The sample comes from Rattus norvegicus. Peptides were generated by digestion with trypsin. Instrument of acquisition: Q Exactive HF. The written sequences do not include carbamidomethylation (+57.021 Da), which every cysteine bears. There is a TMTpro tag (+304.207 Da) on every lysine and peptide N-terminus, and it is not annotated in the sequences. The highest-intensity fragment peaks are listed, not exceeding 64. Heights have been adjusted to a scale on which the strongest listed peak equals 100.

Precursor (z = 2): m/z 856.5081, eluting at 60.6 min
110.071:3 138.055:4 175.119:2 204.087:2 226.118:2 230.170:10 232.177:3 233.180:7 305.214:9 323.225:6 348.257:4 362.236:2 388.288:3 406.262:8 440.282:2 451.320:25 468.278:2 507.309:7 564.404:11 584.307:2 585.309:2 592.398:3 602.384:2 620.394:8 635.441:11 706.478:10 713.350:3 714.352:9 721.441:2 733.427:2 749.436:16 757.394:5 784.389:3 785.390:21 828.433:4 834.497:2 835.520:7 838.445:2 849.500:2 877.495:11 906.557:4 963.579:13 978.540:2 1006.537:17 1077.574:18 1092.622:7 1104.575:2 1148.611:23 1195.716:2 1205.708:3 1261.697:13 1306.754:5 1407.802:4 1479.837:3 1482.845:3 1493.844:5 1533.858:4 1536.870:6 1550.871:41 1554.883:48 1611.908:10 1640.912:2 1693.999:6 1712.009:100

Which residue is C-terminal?
Lysine (K)

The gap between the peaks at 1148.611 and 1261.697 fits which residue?
gap=113.086; residue=leucine or isoleucine (L/I); residue mass=113.084

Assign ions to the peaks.
precursor 1712.009, y(1) 451.320, b(9) 1148.611, b(8) 1077.574, b(7) 1006.537, b(4) 749.436, b(10) 1261.697, y(7) 963.579, y(2) 564.404, y(3) 635.441, b(6) 877.495, y(4) 706.478, intact tag 305.214, b(3) 620.394, b(1) 406.262, b(2) 507.309, y(8) 1092.622, y(5) 835.520, y(10) 1306.754, y(6) 906.557, y(9) 1205.708, a(3) 592.398, a(6) 849.500, a(7) 978.540, a(4) 721.441, b(3)-H2O 602.384

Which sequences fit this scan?
TTLEGAEAAIK
Conf.: 99%

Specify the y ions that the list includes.
y1, y2, y3, y4, y5, y6, y7, y8, y9 and y10.

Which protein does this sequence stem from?
Spectrin beta chain (Sptbn1, A6JQC5), residues 1199 to 1209.